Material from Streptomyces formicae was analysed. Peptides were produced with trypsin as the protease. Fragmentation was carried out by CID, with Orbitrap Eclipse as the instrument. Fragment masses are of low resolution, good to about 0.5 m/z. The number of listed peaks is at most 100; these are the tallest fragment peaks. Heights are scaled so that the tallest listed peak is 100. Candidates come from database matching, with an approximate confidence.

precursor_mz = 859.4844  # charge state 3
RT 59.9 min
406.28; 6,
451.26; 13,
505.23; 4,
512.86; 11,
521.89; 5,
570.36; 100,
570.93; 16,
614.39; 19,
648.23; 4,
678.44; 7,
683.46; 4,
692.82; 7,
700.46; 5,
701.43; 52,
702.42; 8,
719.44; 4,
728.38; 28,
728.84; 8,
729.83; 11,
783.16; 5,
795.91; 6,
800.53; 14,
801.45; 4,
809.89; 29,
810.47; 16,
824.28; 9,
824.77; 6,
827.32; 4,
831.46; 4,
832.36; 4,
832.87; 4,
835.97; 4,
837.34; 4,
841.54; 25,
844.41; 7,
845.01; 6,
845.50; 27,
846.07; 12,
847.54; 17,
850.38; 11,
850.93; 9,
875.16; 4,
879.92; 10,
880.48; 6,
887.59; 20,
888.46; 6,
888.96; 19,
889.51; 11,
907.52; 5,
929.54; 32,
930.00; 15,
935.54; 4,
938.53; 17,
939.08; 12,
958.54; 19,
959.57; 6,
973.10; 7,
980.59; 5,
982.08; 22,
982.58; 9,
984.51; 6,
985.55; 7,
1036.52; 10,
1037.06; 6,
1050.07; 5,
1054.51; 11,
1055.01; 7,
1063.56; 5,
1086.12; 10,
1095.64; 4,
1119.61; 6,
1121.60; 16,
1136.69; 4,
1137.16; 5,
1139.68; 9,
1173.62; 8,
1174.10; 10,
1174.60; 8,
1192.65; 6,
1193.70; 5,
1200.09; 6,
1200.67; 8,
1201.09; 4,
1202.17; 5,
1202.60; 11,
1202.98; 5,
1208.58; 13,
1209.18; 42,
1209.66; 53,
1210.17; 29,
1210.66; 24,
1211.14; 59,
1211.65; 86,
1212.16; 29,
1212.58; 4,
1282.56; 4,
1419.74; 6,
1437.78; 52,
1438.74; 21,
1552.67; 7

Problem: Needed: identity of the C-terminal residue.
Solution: K, lysine.

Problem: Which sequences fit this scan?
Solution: {"[TMTpro]-TVSK[TMTpro]DGSTAYASVSYK[TMTpro]": 0.99}

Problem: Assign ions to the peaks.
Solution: 570.36 = b5^2 | 1437.78 = y11 | 701.43 = y3 | 929.54 = b13-H2O^2 | 809.89 = b10^2 | 728.38 = b9^2 | 845.50 = b11^2 | 982.08 = b14^2 | 1438.74 = y11 iso1 | 887.59 = y5 | 614.39 = y2 | 888.96 = b12^2 | 958.54 = y6 | 938.53 = b13^2 | 1121.60 = y7 | 800.53 = y4 | 451.26 = y1 | 512.86 = b4^2 | 1086.12 = y15^2 | 1036.52 = y14^2 | 1139.68 = b5 | 702.42 = y3 iso1 | 692.82 = b8^2 | 888.46 = y5 iso1 | 959.57 = y6 iso1 | 1419.74 = y11-H2O | 406.28 = b1 | 1192.65 = y8 | 1063.56 = b15^2 | 1193.70 = y8 iso1 | 801.45 = y4 iso1 | 683.46 = y3-H2O

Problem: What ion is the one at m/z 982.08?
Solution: That's b14^2 at m/z 982.08, in other words the first 14 residues (TVSKDGSTAYASVS), charge 2+.

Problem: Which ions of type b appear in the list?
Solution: b1, b4, b5, b8, b9, b10, b11, b12, b13, b14 and b15.

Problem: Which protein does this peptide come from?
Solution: Putative drug exporters of the RND superfamily (KY5_3366c, A0A291QAA9), residues 119 to 134.